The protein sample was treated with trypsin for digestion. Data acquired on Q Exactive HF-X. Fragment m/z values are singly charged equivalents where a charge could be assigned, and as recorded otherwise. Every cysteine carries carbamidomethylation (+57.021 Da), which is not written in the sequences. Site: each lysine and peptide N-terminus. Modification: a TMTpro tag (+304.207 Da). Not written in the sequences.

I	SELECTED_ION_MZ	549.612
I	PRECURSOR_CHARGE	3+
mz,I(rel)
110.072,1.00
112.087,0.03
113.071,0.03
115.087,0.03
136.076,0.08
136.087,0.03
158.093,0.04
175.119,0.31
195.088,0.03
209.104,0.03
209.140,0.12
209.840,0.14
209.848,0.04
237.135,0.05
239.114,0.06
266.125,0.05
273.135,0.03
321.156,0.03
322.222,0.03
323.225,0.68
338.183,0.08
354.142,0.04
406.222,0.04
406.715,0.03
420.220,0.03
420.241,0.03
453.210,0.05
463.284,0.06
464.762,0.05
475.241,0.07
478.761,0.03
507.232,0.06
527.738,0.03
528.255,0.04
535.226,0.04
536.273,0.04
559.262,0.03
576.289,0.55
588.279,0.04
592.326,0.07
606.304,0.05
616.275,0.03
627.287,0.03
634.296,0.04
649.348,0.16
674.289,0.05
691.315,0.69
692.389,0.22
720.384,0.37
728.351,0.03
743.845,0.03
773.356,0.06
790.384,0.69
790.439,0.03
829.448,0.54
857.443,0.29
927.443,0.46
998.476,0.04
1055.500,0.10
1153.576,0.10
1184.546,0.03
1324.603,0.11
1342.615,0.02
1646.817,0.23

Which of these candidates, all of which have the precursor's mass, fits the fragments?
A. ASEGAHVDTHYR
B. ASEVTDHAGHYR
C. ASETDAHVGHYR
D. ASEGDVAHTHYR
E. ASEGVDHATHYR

ASEGAHVDTHYR, candidate A.

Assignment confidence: high, 99%
Annotation: Imm-H at 110.072, Imm-R-NH3 at 112.087, Imm-Y at 136.076, y1-NH3 at 158.093, y1 at 175.119, AH internal at 209.104, HV-CO internal at 209.140, HV internal at 237.135, TH internal at 239.114, GAH internal at 266.125, y2-NH3 at 321.156, y2 at 338.183, DTH internal at 354.142, b6-H2O²⁺ at 420.220, HVDT internal at 453.210, b2 at 463.284, y3 at 475.241, b7²⁺ at 478.761, y9²⁺ at 528.255, b8²⁺ at 536.273, y4-NH3 at 559.262, y4 at 576.289, b3 at 592.326, y11-H2O²⁺ at 627.287, b4 at 649.348, y5-NH3 at 674.289, y5 at 691.315, a5 at 692.389, b5 at 720.384, y6-NH3 at 773.356, y6 at 790.384, a6 at 829.448, b6 at 857.443, y7 at 927.443, y8 at 998.476, y9 at 1055.500, y10 at 1184.546, prec at 1646.817